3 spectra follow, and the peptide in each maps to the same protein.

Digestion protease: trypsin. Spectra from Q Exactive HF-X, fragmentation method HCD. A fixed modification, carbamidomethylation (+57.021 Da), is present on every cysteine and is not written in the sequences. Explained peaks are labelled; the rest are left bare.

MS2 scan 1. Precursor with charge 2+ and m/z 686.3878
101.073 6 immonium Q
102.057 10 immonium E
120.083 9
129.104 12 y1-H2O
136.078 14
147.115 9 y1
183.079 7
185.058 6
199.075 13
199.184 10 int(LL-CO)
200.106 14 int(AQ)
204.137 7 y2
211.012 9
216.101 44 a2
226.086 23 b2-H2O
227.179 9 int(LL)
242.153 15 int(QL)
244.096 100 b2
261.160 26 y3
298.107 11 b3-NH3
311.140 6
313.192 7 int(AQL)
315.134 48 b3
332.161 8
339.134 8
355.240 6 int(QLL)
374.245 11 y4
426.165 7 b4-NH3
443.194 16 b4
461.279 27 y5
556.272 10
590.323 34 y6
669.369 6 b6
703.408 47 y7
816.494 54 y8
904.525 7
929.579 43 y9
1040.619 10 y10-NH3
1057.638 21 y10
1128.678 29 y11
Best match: NEAQLLIESLGGK
Conf.: 0.99
Alternative assignments: none

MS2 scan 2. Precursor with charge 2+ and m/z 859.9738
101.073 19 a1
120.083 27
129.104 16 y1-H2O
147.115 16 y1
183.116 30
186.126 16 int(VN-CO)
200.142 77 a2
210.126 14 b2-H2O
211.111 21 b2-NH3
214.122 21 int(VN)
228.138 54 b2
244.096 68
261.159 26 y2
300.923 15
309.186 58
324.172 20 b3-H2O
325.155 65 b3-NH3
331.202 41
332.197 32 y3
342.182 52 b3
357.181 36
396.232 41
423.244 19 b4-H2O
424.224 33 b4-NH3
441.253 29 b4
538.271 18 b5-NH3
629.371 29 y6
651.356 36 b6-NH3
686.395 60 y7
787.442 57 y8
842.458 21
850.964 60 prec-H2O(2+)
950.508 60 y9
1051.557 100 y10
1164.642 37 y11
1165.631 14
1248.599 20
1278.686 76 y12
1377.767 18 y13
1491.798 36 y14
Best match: QVNVNLTYTGPSLANK
Conf.: 0.99
Alternative assignments: none

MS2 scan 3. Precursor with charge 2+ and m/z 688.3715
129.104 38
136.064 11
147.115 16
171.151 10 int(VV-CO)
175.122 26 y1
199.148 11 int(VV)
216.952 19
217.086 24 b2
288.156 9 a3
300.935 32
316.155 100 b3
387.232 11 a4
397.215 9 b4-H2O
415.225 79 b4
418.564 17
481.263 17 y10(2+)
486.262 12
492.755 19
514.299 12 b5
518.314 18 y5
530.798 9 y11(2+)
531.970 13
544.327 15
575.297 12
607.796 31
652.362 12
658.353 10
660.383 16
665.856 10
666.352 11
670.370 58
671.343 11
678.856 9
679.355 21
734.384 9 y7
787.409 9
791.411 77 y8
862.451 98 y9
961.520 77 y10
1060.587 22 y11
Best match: TDVVVAGTDAGSKR
Conf.: 0.99
Alternative assignments: none

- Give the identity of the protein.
  DNA ligase (ligA, A0A1D2LXL3, Brochothrix thermosphacta).

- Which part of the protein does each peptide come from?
  QVNVNLTYTGPSLANK (569-584), NEAQLLIESLGGK (608-620), TDVVVAGTDAGSKR (629-642).

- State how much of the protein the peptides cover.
  43 out of 670 residues (6%).